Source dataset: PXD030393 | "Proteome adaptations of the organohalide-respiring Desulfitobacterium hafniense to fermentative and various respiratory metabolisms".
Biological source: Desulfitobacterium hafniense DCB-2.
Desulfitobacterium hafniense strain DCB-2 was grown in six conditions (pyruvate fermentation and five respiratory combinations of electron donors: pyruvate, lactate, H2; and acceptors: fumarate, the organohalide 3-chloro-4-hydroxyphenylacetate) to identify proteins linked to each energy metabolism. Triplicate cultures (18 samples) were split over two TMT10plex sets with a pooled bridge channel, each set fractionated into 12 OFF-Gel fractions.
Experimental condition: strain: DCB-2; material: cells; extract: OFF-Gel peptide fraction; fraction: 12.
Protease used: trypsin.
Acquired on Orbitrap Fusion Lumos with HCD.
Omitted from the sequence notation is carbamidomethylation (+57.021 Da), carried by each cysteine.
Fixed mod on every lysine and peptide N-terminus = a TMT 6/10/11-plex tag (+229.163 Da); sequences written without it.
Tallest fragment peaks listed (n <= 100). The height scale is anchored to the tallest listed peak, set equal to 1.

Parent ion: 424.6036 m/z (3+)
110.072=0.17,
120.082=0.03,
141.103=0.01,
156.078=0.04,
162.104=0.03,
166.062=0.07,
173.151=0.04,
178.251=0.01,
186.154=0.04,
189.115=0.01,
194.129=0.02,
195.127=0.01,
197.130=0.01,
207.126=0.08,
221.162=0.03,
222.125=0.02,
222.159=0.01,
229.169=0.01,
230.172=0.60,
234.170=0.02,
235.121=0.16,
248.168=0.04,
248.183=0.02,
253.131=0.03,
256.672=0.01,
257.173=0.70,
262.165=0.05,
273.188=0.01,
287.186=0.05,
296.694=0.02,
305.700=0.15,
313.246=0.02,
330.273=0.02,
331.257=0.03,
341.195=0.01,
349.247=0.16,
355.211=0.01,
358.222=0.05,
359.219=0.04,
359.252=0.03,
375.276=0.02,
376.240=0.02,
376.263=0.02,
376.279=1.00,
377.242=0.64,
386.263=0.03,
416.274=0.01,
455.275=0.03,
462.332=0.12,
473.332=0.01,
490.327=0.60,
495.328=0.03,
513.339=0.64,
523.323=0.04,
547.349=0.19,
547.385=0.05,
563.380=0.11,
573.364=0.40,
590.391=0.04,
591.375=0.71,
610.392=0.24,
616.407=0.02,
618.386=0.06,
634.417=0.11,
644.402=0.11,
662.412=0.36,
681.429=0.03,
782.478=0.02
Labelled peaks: 110.072 immonium H, 120.082 immonium F, 207.126 int(HP-CO), 230.172 tag ion, 235.121 int(HP), 305.700 y3++, 349.247 a1, 359.252 y1-NH3, 376.279 y1, 377.242 b1, 462.332 a2, 473.332 y2, 490.327 b2, 563.380 a3, 573.364 b3-H2O, 591.375 b3, 610.392 y3, 634.417 a4, 644.402 b4-H2O, 662.412 b4, 681.429 y4, 782.478 y5
Candidates, best first:
  FLTAHPK [0.75]